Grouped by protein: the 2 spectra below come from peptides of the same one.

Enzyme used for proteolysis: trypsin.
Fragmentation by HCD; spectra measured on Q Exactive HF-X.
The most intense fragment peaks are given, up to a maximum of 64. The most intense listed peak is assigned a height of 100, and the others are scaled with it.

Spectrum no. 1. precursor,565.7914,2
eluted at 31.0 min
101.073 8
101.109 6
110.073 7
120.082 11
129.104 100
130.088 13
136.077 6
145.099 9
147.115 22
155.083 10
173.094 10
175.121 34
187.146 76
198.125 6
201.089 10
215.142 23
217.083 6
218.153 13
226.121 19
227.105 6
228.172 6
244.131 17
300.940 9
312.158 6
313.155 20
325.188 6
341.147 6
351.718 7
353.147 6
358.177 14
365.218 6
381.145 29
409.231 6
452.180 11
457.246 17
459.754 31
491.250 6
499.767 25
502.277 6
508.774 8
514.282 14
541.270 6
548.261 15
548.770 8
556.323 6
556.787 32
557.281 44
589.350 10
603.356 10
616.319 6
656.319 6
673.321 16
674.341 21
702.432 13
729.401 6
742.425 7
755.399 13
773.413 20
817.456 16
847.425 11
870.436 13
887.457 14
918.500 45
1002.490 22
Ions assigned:
- y1 +K, 147.115
- y2 +A, 218.153
- y3 +F, 365.218
- y4 +H, 502.277
- y5 +N, 616.319
- y6 +L, 729.401
- y9 +GTD, 1002.490
- y1-NH3, 130.088
- a1, 101.073
- prec-H2O^2, 556.787
- H immonium, 110.073
- F immonium, 120.082
Rank 1: QGTDLNHFAK
Estimated confidence: confident, 99%

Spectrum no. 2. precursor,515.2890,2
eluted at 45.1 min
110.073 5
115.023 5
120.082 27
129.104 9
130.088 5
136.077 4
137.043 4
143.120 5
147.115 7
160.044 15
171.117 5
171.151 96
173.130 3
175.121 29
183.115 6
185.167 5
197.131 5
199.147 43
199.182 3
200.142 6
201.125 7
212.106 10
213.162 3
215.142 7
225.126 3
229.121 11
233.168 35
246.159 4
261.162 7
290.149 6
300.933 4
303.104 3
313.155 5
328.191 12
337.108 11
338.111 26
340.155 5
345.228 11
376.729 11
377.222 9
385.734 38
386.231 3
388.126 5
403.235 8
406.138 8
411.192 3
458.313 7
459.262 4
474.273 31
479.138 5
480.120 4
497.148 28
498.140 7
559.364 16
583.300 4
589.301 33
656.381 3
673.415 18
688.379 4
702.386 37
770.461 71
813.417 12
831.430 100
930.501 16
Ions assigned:
- y1 +R, 175.121
- y2 +D, 290.149
- y3 +L, 403.235
- y4 +A, 474.273
- y5 +D, 589.301
- y6 +L, 702.386
- y7 +E, 831.430
- y8 +V, 930.501
- b2 +VV, 199.147
- b3 +E, 328.191
- y7-H2O, 813.417
- a2, 171.151
- internal VE-CO, 201.125
- internal VE, 229.121
Rank 1: VVELDALDR
Estimated confidence: confident, 99%
Likely co-fragmented peptide: IFPNTIVAR (2+, m/z 515.81): y2 246.159, b2 261.162, y3 345.228, y4 458.313, y5 559.364, y7 770.461

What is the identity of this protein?
Ribonuclease HIII (rnhC, A0AB35FXJ4, Leuconostoc gelidum).

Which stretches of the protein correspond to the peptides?
VVELDALDR (251-259), QGTDLNHFAK (286-295).

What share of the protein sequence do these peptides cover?
Out of 309 residues, 19; that is 6%.